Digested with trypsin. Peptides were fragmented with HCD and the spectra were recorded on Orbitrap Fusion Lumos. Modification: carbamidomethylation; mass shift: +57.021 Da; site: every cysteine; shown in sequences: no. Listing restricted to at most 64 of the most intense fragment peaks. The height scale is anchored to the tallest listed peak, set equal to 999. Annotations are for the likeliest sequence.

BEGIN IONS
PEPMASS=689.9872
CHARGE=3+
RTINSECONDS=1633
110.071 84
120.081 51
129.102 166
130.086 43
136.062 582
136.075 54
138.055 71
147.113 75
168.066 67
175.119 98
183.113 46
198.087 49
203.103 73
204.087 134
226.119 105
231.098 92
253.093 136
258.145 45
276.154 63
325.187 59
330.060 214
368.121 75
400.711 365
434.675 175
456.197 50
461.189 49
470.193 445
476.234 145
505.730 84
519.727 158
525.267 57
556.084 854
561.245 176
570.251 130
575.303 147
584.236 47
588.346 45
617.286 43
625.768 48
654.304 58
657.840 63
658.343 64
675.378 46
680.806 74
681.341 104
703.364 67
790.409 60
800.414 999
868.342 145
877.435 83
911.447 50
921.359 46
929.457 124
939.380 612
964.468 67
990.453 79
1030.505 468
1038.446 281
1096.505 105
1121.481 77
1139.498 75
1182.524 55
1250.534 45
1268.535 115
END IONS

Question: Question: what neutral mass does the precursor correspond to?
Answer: (m/z − 1.00728) × 3 = 2066.940 Da.

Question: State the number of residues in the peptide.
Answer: Residues: 19.

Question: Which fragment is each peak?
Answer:
800.414	y7
939.380	b9
1030.505	y9
470.193	b9++
400.711	y7++
1038.446	b10
561.245	b11-H2O++
434.675	b8++
129.102	y1-H2O
519.727	b10++
575.303	y5
476.234	y4
868.342	b8
570.251	b11++
929.457	y8
1268.535	b12
226.119	internal PQ
231.098	internal TE
110.071	imm H
1121.481	b11-H2O
147.113	y1
1139.498	b11
203.103	y3++
703.364	y6
276.154	y2
325.187	internal PQV
525.267	internal PQVAE
911.447	y8-H2O
461.189	b9-H2O++
625.768	b12-H2O++
258.145	y2-H2O
1250.534	b12-H2O
130.086	y1-NH3

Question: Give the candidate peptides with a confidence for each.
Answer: KGHEEN[Deamidated]GDAVTEPQVAEEK [strong]

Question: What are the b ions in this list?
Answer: b8, b9, b10, b11 and b12.

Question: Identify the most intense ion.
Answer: m/z 800.414 is assigned as y7, that is, the last 7 residues (PQVAEEK), charge 1+.

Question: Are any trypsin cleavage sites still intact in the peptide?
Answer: 1, namely after K1.

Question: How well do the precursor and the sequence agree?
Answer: The error is +0.2 ppm relative to the theoretical m/z of 689.9870.